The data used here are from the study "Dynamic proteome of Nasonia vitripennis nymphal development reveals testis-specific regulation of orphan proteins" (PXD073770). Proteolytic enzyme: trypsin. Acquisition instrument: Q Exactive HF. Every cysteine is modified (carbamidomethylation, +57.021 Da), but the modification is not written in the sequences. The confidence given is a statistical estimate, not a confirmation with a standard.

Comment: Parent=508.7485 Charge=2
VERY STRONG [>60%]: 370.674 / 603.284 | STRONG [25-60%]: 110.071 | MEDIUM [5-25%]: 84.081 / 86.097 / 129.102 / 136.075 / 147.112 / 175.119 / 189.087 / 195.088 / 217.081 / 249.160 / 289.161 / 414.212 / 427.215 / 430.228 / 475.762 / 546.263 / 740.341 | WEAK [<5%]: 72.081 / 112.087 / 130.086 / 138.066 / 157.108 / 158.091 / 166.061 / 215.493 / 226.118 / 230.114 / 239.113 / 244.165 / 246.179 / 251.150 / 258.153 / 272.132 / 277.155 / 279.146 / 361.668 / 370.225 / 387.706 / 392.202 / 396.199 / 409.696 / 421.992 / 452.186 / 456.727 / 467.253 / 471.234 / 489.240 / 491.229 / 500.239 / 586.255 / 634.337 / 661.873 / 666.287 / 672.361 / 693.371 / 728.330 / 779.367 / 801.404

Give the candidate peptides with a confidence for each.
YLHGGAENR - 99%

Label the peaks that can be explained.
imm(L/I) (86.097); imm(H) (110.071); imm(R-17) (112.087); imm(Y) (136.075); y1-18 (157.108); y1-17 (158.091); y1 (175.119); internal HG (195.088); a2 (249.160); internal LH (251.150); y2-17 (272.132); b2 (277.155); y2 (289.161); y7-18(2+) (361.668); y7(2+) (370.674); b3-18 (396.199); b3 (414.212); y8(2+) (427.215); b4 (471.234); y4 (489.240); precursor-17(2+) (500.239); y5 (546.263); y6-17 (586.255); y6 (603.284); b7 (728.330); y7 (740.341)